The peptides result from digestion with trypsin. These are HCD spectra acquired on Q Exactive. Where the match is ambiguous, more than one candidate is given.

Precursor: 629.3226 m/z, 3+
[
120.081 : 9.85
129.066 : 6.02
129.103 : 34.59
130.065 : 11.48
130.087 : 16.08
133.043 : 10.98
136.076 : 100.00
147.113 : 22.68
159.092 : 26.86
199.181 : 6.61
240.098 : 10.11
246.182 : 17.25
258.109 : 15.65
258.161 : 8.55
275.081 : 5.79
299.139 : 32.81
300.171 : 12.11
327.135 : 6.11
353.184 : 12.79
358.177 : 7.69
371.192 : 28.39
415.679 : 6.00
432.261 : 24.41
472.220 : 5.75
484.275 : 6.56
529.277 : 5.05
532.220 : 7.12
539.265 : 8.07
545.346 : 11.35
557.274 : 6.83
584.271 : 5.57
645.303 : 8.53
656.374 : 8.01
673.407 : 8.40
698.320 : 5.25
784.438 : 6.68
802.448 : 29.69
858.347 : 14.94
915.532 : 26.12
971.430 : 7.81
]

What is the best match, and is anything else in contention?
* YYKENC[Carbamidomethyl]LIEQLWVK: 0.99

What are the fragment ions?
y(1)-H2O+ at 129.10, y(1)-NH3+ at 130.09, imm. C(cam) at 133.04, imm. Y at 136.08, y(1)+ at 147.11, imm. W at 159.09, internal EQ-H2O at 240.10, y(2)+ at 246.18, internal EQ at 258.11, internal NC[Carbamidomethyl] at 275.08, a(2)+ at 299.14, internal LW at 300.17, b(2)+ at 327.14, internal IEQ-H2O at 353.18, internal IEQ at 371.19, y(3)+ at 432.26, internal LIEQ at 484.28, internal KENC[Carbamidomethyl] at 532.22, y(4)+ at 545.35, internal EQLW at 557.27, b(4)+ at 584.27, y(5)-NH3+ at 656.37, y(5)+ at 673.41, b(5)+ at 698.32, y(6)-H2O+ at 784.44, y(6)+ at 802.45, b(6)+ at 858.35, y(7)+ at 915.53, b(7)+ at 971.43